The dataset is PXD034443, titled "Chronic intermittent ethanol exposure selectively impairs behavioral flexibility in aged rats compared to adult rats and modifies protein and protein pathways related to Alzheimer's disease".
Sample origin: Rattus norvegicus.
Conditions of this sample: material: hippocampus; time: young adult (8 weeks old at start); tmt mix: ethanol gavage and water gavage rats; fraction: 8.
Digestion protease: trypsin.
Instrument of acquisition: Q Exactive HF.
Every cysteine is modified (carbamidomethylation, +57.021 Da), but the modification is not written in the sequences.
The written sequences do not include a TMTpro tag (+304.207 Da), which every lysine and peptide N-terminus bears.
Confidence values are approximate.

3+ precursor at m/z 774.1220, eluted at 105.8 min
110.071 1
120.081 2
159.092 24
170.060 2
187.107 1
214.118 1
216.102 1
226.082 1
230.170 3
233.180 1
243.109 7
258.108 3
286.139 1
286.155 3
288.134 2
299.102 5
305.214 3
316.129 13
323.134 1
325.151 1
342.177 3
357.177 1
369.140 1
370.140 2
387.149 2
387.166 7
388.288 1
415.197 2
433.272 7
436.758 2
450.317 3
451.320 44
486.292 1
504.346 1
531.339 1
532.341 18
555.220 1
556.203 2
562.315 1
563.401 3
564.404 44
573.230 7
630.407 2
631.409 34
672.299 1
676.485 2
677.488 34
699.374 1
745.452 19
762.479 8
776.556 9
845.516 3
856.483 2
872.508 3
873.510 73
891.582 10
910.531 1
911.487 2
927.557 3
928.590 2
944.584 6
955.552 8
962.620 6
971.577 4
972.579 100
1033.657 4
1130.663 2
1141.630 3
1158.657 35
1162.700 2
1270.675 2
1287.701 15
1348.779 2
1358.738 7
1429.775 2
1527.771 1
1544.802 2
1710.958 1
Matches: {"QVVNQVWEAADVLIK": "high, 99%"}
Elemental formula: C94[13C]14H176N22[15N]4O29
Theoretical neutral mass: 2319.3448 Da
Mass error: -0.3 ppm
Intensity explained: 88%
Bond coverage: 14 of 14
Neutral mass: 2319.344 Da
Stretches of unproven order: none
Fragment ions:
| m/z | ion |
|---|---|
| 159.092 | immonium W |
| 214.118 | internal VN |
| 243.109 | internal NQ |
| 258.108 | internal AAD |
| 286.139 | internal ADV |
| 286.155 | internal VW |
| 288.134 | internal WE-28 |
| 305.214 | whole tag |
| 316.129 | internal WE |
| 342.177 | internal VNQ |
| 357.177 | internal AADV |
| 387.149 | internal EAAD |
| 387.166 | internal WEA |
| 415.197 | internal VWE |
| 433.272 | b1 |
| 451.320 | y1 |
| 504.346 | a2 |
| 532.341 | b2 |
| 564.404 | y2 |
| 631.409 | b3 |
| 677.488 | y3 |
| 745.452 | b4 |
| 776.556 | y4 |
| 845.516 | a5 |
| 856.483 | b5-17 |
| 873.510 | b5 |
| 891.582 | y5 |
| 944.584 | a6 |
| 955.552 | b6-17 |
| 962.620 | y6 |
| 972.579 | b6 |
| 1033.657 | y7 |
| 1130.663 | a7 |
| 1141.630 | b7-17 |
| 1158.657 | b7 |
| 1162.700 | y8 |
| 1270.675 | b8-17 |
| 1287.701 | b8 |
| 1348.779 | y9 |
| 1358.738 | b9 |
| 1429.775 | b10 |
| 1527.771 | b11-17 |
| 1544.802 | b11 |